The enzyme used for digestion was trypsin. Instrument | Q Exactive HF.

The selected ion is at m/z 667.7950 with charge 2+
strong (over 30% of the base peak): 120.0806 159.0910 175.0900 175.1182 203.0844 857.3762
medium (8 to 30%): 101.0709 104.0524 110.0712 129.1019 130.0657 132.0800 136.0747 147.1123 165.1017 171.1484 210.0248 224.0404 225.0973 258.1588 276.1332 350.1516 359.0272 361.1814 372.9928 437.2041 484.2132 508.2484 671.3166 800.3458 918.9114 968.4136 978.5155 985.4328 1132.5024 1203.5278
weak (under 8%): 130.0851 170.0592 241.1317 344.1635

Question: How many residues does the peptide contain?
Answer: Residue count: 11.

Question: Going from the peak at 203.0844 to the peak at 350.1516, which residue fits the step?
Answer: They sit 147.0672 apart, and that matches phenylalanine (F) (residue mass 147.0684).

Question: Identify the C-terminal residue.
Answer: It is arginine (R).

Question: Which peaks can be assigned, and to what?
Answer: {"y1 +R": 175.1182, "y3 +AD": 361.1814, "y4 +F": 508.2484, "y5 +Y": 671.3166, "y6 +E": 800.3458, "y7 +G": 857.3762, "y8 +Q": 985.4328, "y9 +F": 1132.5024, "y10 +A": 1203.5278, "b2 +MA": 203.0844, "b3 +F": 350.1516, "y8-17": 968.4136, "y8-18^2": 484.2132, "a2": 175.0900, "FQ internal": 276.1332, "immonium Q": 101.0709, "immonium M": 104.0524, "immonium F": 120.0806, "immonium Y": 136.0747}

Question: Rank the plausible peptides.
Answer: MAFQGEYFADR
Estimated confidence: confident, 99%
Not ruled out: none

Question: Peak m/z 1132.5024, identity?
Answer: It is y9 at m/z 1132.5024: the last 9 residues (FQGEYFADR), charge 1+.